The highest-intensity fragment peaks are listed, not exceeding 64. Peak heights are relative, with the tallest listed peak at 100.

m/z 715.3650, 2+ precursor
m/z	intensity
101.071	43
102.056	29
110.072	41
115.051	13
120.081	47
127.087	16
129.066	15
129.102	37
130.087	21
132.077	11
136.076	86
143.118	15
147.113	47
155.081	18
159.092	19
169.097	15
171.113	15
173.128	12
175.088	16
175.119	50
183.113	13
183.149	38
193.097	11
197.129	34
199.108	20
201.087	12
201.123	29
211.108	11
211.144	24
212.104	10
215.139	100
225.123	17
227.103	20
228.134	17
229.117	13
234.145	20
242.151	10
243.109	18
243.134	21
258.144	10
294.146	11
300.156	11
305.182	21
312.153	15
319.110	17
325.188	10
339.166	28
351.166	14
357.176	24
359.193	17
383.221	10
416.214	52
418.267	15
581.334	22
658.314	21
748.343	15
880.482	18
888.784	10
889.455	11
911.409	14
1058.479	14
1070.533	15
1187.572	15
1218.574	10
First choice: ELSGYDAIYLASK (confidence 99%)
Calculated mass: 1428.7137 Da
Error: +1.2 ppm
Backbone bonds with an ion: 7 of 12
Protein: Alpha-2-macroglobulin RAP C-terminal domain-containing protein (5N226, G5EF26)
Observed mass: 1428.715 Da
Peak assignments:
147.113 → y1+
234.145 → y2+
305.182 → y3+
418.267 → y4+
581.334 → y5+
880.482 → y8+
243.134 → b2+
129.102 → y1-H2O+
130.087 → y1-NH3+
225.123 → b2-H2O+
312.153 → b3-H2O+
102.056 → a1+
215.139 → a2+
258.144 → LSG internal
300.156 → DAI internal
136.076 → Imm-Y

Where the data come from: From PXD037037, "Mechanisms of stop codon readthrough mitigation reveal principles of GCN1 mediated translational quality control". The study covers Caenorhabditis elegans and Homo sapiens. The digestion used trypsin. The instrument in this experiment was Q Exactive HF; ions were fragmented by HCD.